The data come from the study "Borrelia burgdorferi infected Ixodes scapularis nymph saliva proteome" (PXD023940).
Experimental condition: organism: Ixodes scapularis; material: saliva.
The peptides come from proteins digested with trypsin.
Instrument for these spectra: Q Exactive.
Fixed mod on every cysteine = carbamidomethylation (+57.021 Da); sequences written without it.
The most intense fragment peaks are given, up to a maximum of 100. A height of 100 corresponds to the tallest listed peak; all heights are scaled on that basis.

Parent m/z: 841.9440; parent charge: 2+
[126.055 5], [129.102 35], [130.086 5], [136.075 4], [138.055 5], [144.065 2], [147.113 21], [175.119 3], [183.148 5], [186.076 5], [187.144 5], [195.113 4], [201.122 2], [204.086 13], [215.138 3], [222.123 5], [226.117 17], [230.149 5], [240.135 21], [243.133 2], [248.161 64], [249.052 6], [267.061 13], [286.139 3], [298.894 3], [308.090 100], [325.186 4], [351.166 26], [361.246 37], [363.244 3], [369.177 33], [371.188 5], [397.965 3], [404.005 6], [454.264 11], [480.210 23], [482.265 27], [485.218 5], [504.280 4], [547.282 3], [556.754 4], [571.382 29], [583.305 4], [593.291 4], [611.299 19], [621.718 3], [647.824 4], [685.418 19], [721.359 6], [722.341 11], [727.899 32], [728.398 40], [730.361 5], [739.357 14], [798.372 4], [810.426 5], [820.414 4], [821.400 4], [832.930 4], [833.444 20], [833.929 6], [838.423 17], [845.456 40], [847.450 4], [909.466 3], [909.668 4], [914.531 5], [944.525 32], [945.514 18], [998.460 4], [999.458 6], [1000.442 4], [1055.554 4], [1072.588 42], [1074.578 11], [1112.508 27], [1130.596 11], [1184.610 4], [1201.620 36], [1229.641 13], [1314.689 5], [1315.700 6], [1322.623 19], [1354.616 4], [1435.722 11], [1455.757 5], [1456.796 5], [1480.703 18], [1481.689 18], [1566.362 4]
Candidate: (pyro)-QKELEQVCNPIITK - 0.99
Modified residues: cyclisation to pyroglutamate on the N-terminus
Molecular formula: C73H123N19O24S
Calculated mass: 1681.8709 Da
Intensity explained: 60%
Bond coverage: 11 of 13
Protein's organism: Ixodes scapularis
Measured neutral mass: 1681.873 Da
Residues the ladder does not order: Q1-K2, P10-I11
Peak identities: {"y1-H2O": 129.102, "y1-NH3": 130.086, "y1": 147.113, "internal IT-CO": 187.144, "internal IT": 215.138, "b2-H2O": 222.123, "y2-H2O": 230.149, "b2": 240.135, "internal EL": 243.133, "y2": 248.161, "internal NPI": 325.186, "b3-H2O": 351.166, "y3": 361.246, "b3": 369.177, "a4": 454.264, "b4": 482.265, "internal CNPI": 485.218, "b9²⁺": 556.754, "y5": 571.382, "a5": 583.305, "b5-H2O": 593.291, "b5": 611.299, "y6": 685.418, "b6-H2O": 721.359, "b6-NH3": 722.341, "b6": 739.357, "b7-H2O": 820.414, "b7-NH3": 821.400, "prec-H2O²⁺": 832.930, "prec-NH3²⁺": 833.444, "b7": 838.423, "y7": 845.456, "y8": 944.525, "b8": 998.460, "y9-NH3": 1055.554, "y9": 1072.588, "b9": 1112.508, "y10-NH3": 1184.610, "y10": 1201.620, "y11": 1314.689, "y11 isotope": 1315.700, "b11": 1322.623, "b12": 1435.722}